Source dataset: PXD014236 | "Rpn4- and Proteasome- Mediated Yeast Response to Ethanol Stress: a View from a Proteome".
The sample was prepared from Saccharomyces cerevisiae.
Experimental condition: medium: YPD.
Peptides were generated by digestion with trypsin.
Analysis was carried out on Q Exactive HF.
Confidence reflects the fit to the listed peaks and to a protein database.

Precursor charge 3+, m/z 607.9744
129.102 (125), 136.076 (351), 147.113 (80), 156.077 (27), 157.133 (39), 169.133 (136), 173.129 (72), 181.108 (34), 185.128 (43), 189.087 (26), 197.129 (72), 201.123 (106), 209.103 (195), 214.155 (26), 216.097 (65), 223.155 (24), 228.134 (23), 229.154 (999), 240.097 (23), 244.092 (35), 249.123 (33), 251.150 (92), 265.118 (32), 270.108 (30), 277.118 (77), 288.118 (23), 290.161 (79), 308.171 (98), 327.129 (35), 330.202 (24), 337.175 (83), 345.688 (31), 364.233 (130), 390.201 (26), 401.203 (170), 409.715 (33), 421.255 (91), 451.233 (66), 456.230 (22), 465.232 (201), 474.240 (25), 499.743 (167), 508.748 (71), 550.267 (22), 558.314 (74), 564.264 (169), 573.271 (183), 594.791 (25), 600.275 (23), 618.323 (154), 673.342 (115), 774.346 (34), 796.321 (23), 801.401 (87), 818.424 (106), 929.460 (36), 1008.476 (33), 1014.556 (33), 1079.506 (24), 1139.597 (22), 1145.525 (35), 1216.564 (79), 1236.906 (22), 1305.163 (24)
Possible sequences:
1. HAVLHDQQSEAIYTPL	near certain, 99%
Molecular formula: C81H124N22O26
Mass error: -2.4 ppm
Share of listed intensity explained: 69%
Backbone bonds with an ion: 12 of 15
Species: Saccharomyces cerevisiae
Neutral mass: 1820.901 Da
Peptide ends: one end was not made by the enzyme
Order not fixed by the main ion series: H1-A2, I12-Y13, P15-L16
Peak labels: {"136.076": "Imm-Y", "157.133": "int AI-CO", "181.108": "a2", "185.128": "int AI", "209.103": "b2", "216.097": "int QS", "223.155": "int LH-CO", "229.154": "y2", "244.092": "int DQ", "251.150": "int LH", "265.118": "int YT", "270.108": "int SEA-H2O", "288.118": "int SEA", "290.161": "b3-H2O", "308.171": "b3", "330.202": "y3", "337.175": "b6(2+)", "401.203": "b7(2+)", "421.255": "b4", "456.230": "b8-H2O(2+)", "465.232": "b8(2+)", "499.743": "b9-H2O(2+)", "508.748": "b9(2+)", "558.314": "b5", "564.264": "b10-H2O(2+)", "573.271": "b10(2+)", "600.275": "b11-NH3(2+)", "673.342": "b6", "801.401": "b7", "929.460": "b8", "1145.525": "b10", "1216.564": "b11"}